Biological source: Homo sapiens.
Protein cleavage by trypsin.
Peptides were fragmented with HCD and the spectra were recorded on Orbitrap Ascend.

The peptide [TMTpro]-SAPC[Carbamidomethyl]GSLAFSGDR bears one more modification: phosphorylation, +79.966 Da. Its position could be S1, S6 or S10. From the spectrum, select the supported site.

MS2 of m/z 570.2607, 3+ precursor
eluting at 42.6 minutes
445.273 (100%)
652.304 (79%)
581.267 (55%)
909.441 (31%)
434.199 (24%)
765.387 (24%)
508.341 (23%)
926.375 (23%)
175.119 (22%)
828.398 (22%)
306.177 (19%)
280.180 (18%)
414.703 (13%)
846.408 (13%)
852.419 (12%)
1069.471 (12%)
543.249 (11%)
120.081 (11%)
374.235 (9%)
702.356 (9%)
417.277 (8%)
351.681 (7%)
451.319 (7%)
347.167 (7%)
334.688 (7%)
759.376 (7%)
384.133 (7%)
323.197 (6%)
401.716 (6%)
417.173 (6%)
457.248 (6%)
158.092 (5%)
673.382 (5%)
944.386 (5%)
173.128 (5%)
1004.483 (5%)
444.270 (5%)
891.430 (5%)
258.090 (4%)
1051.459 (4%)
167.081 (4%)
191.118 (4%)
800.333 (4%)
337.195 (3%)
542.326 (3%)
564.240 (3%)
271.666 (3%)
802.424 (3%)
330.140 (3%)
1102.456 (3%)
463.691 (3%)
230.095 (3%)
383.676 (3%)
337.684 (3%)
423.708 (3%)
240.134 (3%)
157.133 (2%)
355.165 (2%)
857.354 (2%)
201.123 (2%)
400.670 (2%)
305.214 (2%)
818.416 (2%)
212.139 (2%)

site: S1 | peptide: [TMTpro]-S[Phospho]APC[Carbamidomethyl]GSLAFSGDR. With the modification on S1 there is a fit to y8 at 852.419, y9 at 909.441 and y10 at 1069.471; with it on S6 there is not. Looking at y5 at 581.267, y6 at 652.304 and y9 at 909.441, the match is with S1, not with S10.

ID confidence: 0.99
Explained peaks: F immonium at 120.081 | y1-NH3 at 158.092 | SL-CO internal at 173.128 | y1 at 175.119 | SL internal at 201.123 | PC[Carbamidomethyl]-CO internal at 230.095 | PC[Carbamidomethyl] internal at 258.090 | whole tag at 305.214 | y3-NH3 at 330.140 | y3 at 347.167 | y4-NH3 at 417.173 | y4 at 434.199 | b2-H3PO4 at 445.273 | b3-H3PO4 at 542.326 | b2 at 543.249 | y5-NH3 at 564.240 | y5 at 581.267 | y6 at 652.304 | b4-H3PO4 at 702.356 | b5-H3PO4 at 759.376 | y7 at 765.387 | b4 at 800.333 | b6-H3PO4 at 846.408 | y8 at 852.419 | b5 at 857.354 | y9-H2O at 891.430 | y9 at 909.441 | b6-H2O at 926.375 | b6 at 944.386 | y10-H2O at 1051.459 | y10 at 1069.471